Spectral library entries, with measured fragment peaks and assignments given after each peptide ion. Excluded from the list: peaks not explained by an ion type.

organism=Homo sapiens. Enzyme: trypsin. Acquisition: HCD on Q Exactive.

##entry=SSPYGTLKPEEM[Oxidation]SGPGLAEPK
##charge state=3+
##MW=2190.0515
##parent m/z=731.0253
                  m/e    relative abundance            Annotation
-----------------------------------------------------------------
              102.055                    16            E immonium
              129.102                   100                y1-H2O
              130.087                     5                y1-NH3
              136.076                    23            Y immonium
              147.076                    26                    a2
              147.113                    14                    y1
              175.072                    12                    b2
              226.155                    12                y2-H2O
              244.165                    74                    y2
              254.114                    13                b3-H2O
              304.128                     5      internal YGT-H2O
              318.146                    10          internal PYG
              322.139                     5          internal YGT
              355.197                    11                y3-H2O
              356.204                    14                  y7^2
              419.188                     4         internal PYGT
              444.244                     5                    y4
              660.365                     4       internal PYGTLK
              672.998                    17                 y19^3
              679.318                    13                 y13^2
              711.398                    16                    y7
              743.361                     7                 y14^2
              768.424                    12                    y8
              799.906                     4                 y15^2
              846.936                    11           y17-CH4SO^2
              850.416                     5                 y16^2
              855.448                    13                    y9
              869.937                     6             y17-H2O^2
              878.944                    24                 y17^2
              960.470                    16                 y18^2
              960.971                    27            y18^2 iso1
             1293.625                    16             y13-CH4SO
             1357.636                    27                   y13
ID confidence: 99%

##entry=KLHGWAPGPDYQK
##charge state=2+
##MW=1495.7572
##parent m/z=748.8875
                  m/e    relative abundance            Annotation
-----------------------------------------------------------------
              101.071                    48            Q immonium
              110.072                    45            H immonium
              129.102                   100                y1-H2O
              130.087                    17                y1-NH3
              136.076                    20            Y immonium
              147.112                    46                    y1
              195.088                    11           internal HG
              361.233                    14                b3-H2O
              379.245                    16                    b3
              438.239                    12                    y3
              452.204                    12         internal HGWA
              628.296                    21                 y11^2
              693.378                    15                    b6
              804.388                    93                    y7
              875.426                    13                    y8
             1118.511                    17                   y10
ID confidence: 99%

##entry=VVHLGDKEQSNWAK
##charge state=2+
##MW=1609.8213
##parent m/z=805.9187
                  m/e    relative abundance            Annotation
-----------------------------------------------------------------
              110.072                    98            H immonium
              129.102                    54                y1-H2O
              130.087                     6                y1-NH3
              147.113                    22                    y1
              159.091                     8            W immonium
              171.149                    11                    a2
              200.141                     9                y2-H2O
              218.149                    32                    y2
              223.155                    22        internal HL-CO
              237.135                     8           internal VH
              251.151                    25           internal HL
              318.193                    21                b3-H2O
              336.203                   100                    b3
              404.230                     8                    y3
              421.291                     9                    a4
              449.287                    13                    b4
              621.334                    10                    b6
              706.848                    66                 y12^2
              733.355                     9                    y6
              796.908                     8       precursor-H2O^2
              844.378                     8                y7-H2O
              990.488                    11                    y8
             1162.556                    41                   y10
             1258.623                     9               y11-NH3
             1275.636                    45                   y11
ID confidence: 99%